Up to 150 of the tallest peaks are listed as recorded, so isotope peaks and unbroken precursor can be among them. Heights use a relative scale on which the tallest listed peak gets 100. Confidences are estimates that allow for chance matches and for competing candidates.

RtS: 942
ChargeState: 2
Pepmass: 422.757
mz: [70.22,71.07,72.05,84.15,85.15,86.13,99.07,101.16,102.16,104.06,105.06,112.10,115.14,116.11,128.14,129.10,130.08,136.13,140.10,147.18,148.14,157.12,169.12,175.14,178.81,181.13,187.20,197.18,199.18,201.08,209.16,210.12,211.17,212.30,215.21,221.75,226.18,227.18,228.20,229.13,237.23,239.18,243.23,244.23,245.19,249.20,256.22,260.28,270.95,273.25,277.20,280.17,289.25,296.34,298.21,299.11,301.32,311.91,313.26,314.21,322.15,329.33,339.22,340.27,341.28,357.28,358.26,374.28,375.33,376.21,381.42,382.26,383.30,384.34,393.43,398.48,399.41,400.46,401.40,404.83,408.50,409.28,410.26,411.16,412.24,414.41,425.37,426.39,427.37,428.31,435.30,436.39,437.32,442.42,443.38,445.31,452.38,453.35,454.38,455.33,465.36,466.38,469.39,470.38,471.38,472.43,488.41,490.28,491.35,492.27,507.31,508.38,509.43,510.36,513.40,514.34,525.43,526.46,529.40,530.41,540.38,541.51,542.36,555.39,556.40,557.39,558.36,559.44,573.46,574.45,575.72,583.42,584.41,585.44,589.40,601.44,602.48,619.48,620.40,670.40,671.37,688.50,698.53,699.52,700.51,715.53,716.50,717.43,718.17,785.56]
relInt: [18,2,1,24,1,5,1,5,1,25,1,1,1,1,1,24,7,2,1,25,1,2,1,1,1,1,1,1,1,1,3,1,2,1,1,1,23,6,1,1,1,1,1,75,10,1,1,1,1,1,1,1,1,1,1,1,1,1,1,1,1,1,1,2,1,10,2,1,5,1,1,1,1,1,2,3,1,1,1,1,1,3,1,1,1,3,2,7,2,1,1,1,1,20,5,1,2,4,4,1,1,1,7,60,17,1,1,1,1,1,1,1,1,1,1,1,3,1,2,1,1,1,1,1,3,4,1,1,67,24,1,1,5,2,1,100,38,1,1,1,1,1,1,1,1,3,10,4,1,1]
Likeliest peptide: RVTIMPK
Confidence in the match: medium, 80%
Not ruled out: RVTLMPK (very low, 20%)
Mass alone cannot separate the I and L versions.
Neutral mass: 843.499 Da
What each peak is under the best match:
  70.22 imm(P)
  86.13 imm(L/I)
  104.06 imm(M)
  129.10 a1 or y1-H2O
  147.18 y1
  226.18 y2-H2O
  244.23 y2
  357.28 b3
  375.33 y3
  376.21 y3 isotope
  442.42 a4
  453.35 b4-NH3
  470.38 b4
  471.38 b4 isotope
  573.46 a5
  584.41 b5-NH3
  585.44 b5-NH3 isotope
  601.44 b5
  602.48 b5 isotope

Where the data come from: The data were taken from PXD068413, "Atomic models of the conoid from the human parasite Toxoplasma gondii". organism=Toxoplasma gondii. Isolated conoid preparation run on 12% Bis-Tris SDS-PAGE, lanes cut into three sections and pooled, in-gel trypsin digestion; 2 h gradient on C18 CSH nanocolumn, Orbitrap Eclipse OT-IT-HCD. Proteolysis was carried out with trypsin. The mass spectrometer was Orbitrap Eclipse. Fragment tolerance: 0.5 m/z.